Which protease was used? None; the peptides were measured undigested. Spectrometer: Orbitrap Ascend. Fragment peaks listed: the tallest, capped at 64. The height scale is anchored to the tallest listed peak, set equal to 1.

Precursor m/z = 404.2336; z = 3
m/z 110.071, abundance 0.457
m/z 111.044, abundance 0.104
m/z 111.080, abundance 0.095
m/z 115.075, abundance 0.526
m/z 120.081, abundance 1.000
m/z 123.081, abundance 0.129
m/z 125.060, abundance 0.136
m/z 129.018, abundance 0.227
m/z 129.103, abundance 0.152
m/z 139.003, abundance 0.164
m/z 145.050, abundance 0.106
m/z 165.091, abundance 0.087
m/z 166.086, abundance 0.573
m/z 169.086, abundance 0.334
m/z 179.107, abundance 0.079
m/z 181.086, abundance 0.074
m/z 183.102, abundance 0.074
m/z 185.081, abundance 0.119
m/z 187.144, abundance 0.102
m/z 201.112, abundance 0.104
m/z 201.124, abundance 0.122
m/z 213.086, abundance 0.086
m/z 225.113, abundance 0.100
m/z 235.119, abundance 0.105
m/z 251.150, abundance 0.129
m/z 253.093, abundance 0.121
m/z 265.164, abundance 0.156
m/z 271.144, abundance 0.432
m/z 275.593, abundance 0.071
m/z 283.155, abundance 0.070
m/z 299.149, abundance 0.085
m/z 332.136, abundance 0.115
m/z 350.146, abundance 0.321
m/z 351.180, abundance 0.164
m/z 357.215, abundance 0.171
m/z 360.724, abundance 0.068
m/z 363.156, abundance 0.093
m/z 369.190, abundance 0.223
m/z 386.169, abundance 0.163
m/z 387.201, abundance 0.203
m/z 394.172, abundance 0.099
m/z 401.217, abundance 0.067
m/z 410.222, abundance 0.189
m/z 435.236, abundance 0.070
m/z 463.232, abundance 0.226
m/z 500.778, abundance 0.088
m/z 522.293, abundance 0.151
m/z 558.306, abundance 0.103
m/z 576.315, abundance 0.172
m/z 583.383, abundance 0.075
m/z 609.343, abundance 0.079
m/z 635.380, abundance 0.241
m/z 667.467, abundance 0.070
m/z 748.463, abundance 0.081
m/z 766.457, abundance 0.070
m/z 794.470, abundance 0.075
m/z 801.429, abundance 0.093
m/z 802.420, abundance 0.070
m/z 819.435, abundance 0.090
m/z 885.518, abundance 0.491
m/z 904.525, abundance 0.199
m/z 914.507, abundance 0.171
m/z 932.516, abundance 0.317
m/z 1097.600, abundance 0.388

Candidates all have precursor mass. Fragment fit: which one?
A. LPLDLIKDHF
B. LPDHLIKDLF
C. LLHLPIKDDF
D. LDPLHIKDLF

Choice B, LPDHLIKDLF. In terms of matched b and y ions, the counts are 3 for A, 10 for B, 2 for C and 7 for D.

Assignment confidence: very high
Labelled peaks: 110.071 imm. H, 120.081 imm. F, 166.086 y1+, 350.146 internal-PDH, 357.215 internal-IKD, 435.236 a4+, 463.232 b4+, 500.778 y8++, 522.293 y4+, 558.306 b5-H2O+, 576.315 b5+, 635.380 y5+, 748.463 y6+, 885.518 y7+, 904.525 a8+, 914.507 b8-H2O+, 932.516 b8+, 1097.600 y9+